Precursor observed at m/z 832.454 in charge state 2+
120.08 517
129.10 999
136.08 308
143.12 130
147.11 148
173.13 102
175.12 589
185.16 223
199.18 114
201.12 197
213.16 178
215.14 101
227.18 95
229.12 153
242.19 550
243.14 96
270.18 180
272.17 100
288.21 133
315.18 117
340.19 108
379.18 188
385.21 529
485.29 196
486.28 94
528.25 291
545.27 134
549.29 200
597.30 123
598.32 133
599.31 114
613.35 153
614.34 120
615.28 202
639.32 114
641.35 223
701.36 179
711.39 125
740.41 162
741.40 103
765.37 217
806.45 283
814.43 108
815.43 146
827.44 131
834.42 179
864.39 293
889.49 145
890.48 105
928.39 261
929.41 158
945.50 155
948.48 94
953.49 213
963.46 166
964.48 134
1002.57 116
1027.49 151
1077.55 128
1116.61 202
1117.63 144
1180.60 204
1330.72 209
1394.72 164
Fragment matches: 129.10 (a1), 175.12 (y1), 242.19 (a2), 385.21 (b3), 120.08 (imm. F), 806.45 (y7), 953.49 (y8), 1330.72 (y12-CH4SO), 1180.60 (y10), 270.18 (b2), 1394.72 (y12), 889.49 (y8-CH4SO), 288.21 (y2), 598.32 (b5)
Peptide matches: {"(+57.02)-VLDVNLM(+15.99)GTFNVIR": 0.70, "something unlisted": 0.30}

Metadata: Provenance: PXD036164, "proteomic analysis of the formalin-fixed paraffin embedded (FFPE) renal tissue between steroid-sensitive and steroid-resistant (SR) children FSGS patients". The sample originates from Homo sapiens. The sample: material: kidney biopsy, formalin-fixed paraffin-embedded; clinical group: focal segmental glomerulosclerosis (children). Digested with trypsin. Run on Q Exactive HF, fragmented with HCD.